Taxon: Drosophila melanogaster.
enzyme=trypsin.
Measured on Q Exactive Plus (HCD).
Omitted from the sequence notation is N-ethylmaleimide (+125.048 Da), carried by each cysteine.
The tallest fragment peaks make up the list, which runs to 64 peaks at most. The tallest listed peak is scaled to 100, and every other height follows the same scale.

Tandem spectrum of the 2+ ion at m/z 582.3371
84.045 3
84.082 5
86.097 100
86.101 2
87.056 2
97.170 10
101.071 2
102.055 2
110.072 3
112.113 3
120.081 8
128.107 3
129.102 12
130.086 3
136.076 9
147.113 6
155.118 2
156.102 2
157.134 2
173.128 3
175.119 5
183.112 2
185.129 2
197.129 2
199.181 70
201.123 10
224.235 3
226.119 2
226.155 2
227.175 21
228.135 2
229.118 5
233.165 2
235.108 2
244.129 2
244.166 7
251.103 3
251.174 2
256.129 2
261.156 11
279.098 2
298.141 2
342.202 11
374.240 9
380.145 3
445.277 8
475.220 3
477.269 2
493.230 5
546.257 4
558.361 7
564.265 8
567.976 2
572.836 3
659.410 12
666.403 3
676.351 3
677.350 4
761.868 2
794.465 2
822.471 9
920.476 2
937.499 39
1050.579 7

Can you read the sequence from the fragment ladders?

Neutral mass 1162.660 Da (precursor m/z 582.3371, 2+).

y series, reading in from the C-terminus, initial value water plus a proton (19.018):
y1 147.113: +128.095 = K
y2 261.156: +114.043 = N
y3 374.240: +113.084 = L/I
y4 445.277: +71.037 = A
y5 558.361: +113.084 = L/I
y6 659.410: +101.049 = T
y7 822.471: +163.061 = Y
y8 937.499: +115.028 = D
y9 1050.579: +113.080 = L/I
The whole peptide (MH+) lies 113.09 above the last y ion, matching L/I

Take a proton (1.007) as the start and read the b series from the N-terminus:
b2 227.175: +226.168 = a mass that would fit L/I + L/I
b3 342.202: +115.027 = D

The peptide that matches is LLDYTLAINK, with a calculated mass of 1162.660 Da. The ladders do not distinguish L from I.

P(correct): 99%
What each peak is: 86.097 immonium L/I | 199.181 a2 | 937.499 y8 | 227.175 b2 | 659.410 y6 | 129.102 y1-H2O | 261.156 y2 | 342.202 b3 | 201.123 internal LD-CO | 822.471 y7 | 136.076 immonium Y | 374.240 y3 | 445.277 y4 | 1050.579 y9 | 558.361 y5 | 147.113 y1 | 84.082 immonium K-NH3 | 229.118 internal LD | 493.230 internal LDYT | 130.086 y1-NH3 | 380.145 internal DYT | 251.103 internal DY-CO | 157.134 internal LA-CO | 228.135 internal IN | 244.129 y2-NH3 | 920.476 y8-NH3 | 87.056 immonium N | 279.098 internal DY | 185.129 internal LA